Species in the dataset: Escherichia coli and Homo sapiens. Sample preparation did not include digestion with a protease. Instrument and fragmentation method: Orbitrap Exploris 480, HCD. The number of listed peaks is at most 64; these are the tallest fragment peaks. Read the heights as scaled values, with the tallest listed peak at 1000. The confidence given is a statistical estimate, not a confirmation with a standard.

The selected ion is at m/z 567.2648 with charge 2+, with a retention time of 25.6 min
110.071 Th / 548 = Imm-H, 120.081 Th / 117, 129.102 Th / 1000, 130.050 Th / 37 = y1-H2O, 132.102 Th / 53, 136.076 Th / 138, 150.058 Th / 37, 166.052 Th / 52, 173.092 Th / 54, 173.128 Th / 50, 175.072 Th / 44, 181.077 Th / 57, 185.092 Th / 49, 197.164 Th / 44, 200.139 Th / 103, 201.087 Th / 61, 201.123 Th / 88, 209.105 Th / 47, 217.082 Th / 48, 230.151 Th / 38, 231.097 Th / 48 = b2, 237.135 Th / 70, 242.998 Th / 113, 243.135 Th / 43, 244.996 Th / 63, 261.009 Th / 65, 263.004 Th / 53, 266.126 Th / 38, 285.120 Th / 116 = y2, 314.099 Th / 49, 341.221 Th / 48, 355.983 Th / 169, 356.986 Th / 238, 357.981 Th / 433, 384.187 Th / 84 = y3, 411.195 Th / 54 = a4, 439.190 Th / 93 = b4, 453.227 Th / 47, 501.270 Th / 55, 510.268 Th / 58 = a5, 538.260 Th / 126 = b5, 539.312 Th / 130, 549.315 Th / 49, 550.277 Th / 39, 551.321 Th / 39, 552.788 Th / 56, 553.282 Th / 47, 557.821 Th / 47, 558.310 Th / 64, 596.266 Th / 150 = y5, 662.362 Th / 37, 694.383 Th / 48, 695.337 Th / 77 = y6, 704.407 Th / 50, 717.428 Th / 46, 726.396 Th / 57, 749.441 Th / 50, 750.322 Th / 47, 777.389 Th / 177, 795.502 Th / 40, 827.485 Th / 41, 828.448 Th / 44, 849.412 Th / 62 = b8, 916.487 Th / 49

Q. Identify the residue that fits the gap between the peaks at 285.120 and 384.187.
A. The spacing of 99.067 matches valine (V), whose residue mass is 99.068.

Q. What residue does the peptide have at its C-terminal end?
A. E, that is, glutamate.

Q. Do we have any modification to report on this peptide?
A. Nope.

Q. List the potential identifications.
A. TEAHVPDVHE
Match probability: 98%

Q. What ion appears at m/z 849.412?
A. m/z: 849.412 | Ion: b8 | Description: the first 8 residues (TEAHVPDV), charge 1+

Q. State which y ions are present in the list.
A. y2, y3, y5 and y6.

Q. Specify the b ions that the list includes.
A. b2, b4, b5 and b8.